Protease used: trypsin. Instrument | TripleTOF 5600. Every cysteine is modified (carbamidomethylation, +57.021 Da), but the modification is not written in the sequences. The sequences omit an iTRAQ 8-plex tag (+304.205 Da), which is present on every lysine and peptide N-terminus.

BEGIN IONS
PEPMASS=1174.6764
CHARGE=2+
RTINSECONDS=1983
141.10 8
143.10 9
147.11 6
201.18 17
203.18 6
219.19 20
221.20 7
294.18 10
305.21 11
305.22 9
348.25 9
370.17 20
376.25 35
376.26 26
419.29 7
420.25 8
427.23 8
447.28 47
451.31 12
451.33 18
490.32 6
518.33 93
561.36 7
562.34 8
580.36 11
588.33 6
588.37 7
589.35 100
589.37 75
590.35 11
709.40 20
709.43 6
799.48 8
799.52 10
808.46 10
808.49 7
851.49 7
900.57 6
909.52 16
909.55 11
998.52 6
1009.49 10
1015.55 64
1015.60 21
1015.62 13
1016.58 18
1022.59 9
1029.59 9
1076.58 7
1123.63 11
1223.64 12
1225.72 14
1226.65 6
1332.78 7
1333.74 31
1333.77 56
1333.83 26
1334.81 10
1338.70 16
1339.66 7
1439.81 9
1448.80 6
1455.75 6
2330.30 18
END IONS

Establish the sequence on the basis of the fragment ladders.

Taking the precursor at m/z 1174.6764 with its charge of 2+, we get a neutral mass of 2347.338 Da.

y ladder as read from the C-terminus, with water plus a proton (19.018) as the base:
y1 451.31: +432.29 = K(+304.21)
y2 580.36: +129.05 = E
y3 709.40: +129.04 = E
y4 808.49: +99.09 = V
y5 909.52: +101.03 = T
y6 1022.59: +113.07 = L/I
y7 1123.63: +101.04 = T
y9 1333.77: +210.14 = a gap that may be L/I + P (this step gives no order)
y10 1448.80: +115.03 = D
From the final y ion to the whole peptide (MH+): 899.55 = a gap, not read here

Series: b; read from: N-terminus; start: a proton (1.007):
b1 376.25: +375.24 = A with the terminal +304.21
b2 447.28: +71.03 = A
b3 518.33: +71.05 = A
b4 589.35: +71.02 = A
b6 799.48: +210.13 = a gap that may be L/I + P (this step gives no order)
b(n) 1439.81: +640.33 = a gap, not read here

Between the cleavages of b 799.48 and y 1448.80, by the precursor mass: 101.07 = T

Reading, N- to C-terminus: AAAA<210.13>TD<210.14>TLTVEEK (unresolved stretches are given as masses). L stands for leucine or isoleucine, which have the same mass.

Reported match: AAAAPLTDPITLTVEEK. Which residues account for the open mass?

The gap of 210.13 is PL, calculated 210.137.
The gap of 210.14 is PI, calculated 210.137.
Total: 2347.346 Da calculated, 2347.338 Da from the precursor.

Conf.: almost certain
Labelled peaks:
b4 589.35
b3 518.33
y9 1333.77
b2 447.28
b1 376.25
b8 1015.60
y3 709.40
y5 909.52
b10 1225.72
y1 451.31
b4 M+1 590.35
y2 580.36
whole tag 305.21
y7 1123.63
b12 1439.81
a1 348.25
y6 1022.59
y2-H2O 562.34
b6 799.48
y4 808.49
a4 561.36
a2 419.29
b7 900.57
y10 1448.80
a3 490.32